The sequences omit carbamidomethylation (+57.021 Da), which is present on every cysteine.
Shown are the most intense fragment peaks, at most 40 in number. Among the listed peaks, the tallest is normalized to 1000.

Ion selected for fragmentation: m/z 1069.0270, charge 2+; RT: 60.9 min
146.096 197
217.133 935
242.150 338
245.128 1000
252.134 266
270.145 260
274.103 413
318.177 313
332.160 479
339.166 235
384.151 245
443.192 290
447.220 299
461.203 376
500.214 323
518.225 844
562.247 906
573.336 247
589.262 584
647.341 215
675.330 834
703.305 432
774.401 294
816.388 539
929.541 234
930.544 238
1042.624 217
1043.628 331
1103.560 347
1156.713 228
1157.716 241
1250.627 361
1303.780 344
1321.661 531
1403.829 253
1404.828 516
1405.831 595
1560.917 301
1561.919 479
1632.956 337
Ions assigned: {"y3": 318.18, "y4": 447.22, "y5": 562.25, "y6": 675.33, "y7": 774.40, "y10": 1103.56, "y11": 1250.63, "y12": 1321.66, "b2": 245.13, "b3": 332.16, "b4": 461.20, "b5": 518.23, "b6": 589.26, "b7": 703.31, "b8": 816.39, "b4-H2O": 443.19, "b5-H2O": 500.21, "a1": 146.10, "a2": 217.13, "SEG internal": 274.10}
Rank 1: [+26.0157]-FASEGANIAFTDLVIDENGK (prob. 90%)
Mods: an acetaldehyde adduct on the N-terminus
Calculated mass: 2136.0375 Da
Precursor error: +0.9 ppm
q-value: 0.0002
Protein: 3-oxoacyl-[acyl-carrier-protein] reductase (fabG, A0A2M8M3H7)
Protein positions: 26-45
Organism: Prevotella intermedia
Observed mass: 2136.039 Da
Stretches of unproven order: F1-A2, T11-L13, N18-K20

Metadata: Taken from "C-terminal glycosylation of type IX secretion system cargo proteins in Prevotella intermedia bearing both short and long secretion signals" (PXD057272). Source species: Prevotella intermedia ATCC 25611 = DSM 20706. The study characterises C-terminal glycosylation and signal cleavage of type IX secretion system cargo proteins in Prevotella intermedia, which carry short or long C-terminal signal domains. Membrane and outer membrane vesicle fractions were partially deglycosylated, separated by SDS-PAGE into gel segments and analysed by LC-MS/MS; culture fluid proteins below 10 kDa were analysed to locate cleavage sites. Recorded for this sample: strain: ATCC 25611; medium: brain-heart infusion and tryptic soy broth with hemin, vitamin K and cysteine; time: 24 h growth. The proteins were cleaved with trypsin. Note that the instrument was Orbitrap Fusion Lumos.